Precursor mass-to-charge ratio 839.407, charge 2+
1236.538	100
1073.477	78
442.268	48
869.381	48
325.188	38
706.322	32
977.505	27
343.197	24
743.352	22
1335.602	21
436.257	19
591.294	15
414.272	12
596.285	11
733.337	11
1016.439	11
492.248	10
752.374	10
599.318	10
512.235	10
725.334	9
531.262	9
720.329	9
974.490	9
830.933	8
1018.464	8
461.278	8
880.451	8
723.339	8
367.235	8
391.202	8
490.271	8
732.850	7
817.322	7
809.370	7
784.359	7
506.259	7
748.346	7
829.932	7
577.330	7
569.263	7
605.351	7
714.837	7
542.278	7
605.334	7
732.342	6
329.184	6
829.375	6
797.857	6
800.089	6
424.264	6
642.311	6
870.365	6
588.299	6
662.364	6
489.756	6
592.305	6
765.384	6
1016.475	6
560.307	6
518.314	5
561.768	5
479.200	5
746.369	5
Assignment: ITQVYGFYDEC(pam)LR
Confidence: 0.99
Mods: propionamide on C11; Chemical formula: C76H112N18O23S; Monoisotopic mass: 1676.7868 Da; Neutral mass: 1676.799 Da; Cleavage: one end was not made by the enzyme; Stretches of unproven order: I1-T2, E10-R13
Assigned peaks:
y4 591.294
y5 706.322
y6 869.381
y7 1016.439
y8 1073.477
y9 1236.538
y10 1335.602
y11^2+ 732.342
b3 343.197
b4 442.268
b5 605.334
y11-H2O^2+ 723.339
b3-H2O 325.188
b5-NH3 588.299
a4 414.272
internal TQV 329.184
internal QVY 391.202
internal TQVY 492.248

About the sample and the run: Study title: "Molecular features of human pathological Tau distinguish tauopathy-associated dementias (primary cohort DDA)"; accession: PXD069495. Sample from Homo sapiens. The sample: material: cerebral cortex; clinical group: chronic traumatic encephalopathy; extract: sarkosyl-insoluble fraction. Enzyme: trypsin. Measurements were performed with timsTOF Pro as the instrument.